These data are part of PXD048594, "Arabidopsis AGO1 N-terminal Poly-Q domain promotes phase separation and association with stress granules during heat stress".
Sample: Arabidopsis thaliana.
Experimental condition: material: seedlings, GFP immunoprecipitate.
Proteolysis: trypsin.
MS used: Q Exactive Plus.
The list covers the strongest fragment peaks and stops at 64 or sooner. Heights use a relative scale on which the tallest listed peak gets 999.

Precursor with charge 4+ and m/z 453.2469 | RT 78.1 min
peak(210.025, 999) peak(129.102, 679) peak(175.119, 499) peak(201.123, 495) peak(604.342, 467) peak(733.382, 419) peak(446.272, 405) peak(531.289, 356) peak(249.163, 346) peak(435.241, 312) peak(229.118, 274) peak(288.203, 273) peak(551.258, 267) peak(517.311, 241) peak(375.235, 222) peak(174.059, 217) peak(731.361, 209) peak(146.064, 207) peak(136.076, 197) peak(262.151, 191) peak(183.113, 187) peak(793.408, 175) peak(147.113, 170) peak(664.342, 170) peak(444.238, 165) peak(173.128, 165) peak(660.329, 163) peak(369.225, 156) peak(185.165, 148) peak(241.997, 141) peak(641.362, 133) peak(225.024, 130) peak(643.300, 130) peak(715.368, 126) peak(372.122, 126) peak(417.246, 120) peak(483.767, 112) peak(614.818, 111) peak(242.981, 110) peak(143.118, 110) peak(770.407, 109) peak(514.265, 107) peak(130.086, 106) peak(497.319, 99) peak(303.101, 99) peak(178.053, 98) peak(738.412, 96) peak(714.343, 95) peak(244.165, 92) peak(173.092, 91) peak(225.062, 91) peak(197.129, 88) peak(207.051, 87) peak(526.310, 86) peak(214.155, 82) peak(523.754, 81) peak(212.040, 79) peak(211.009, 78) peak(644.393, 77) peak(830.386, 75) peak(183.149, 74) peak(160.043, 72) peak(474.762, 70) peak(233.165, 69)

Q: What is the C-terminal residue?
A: R, that is, arginine.

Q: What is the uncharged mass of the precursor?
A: In daltons, 1808.958, from (m/z − 1.00728) × 4.

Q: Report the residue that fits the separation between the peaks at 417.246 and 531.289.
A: Gap of 114.043 observed, consistent with residue mass 114.043 for asparagine (N).

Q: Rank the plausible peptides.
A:
  VEKPKADTPIAENEIR (0.99)

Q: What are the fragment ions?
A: 175.119 y1+, 201.123 a2+, 531.289 y4+, 435.241 b8++, 229.118 b2+, 288.203 y2+, 731.361 y6+, 660.329 y5+, 643.300 y5-NH3+, 417.246 y3+, 483.767 b9++, 614.818 y11++, 514.265 y4-NH3+, 714.343 y6-NH3+, 474.762 b9-H2O++

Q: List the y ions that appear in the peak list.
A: y1, y2, y3, y4, y5, y6 and y11.

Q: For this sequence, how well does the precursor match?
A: Error -2.6 ppm vs. calculated m/z 453.2481.

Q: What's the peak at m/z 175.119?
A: The identity of the m/z 175.119 peak is y1+: the last residue (R), charge 1+.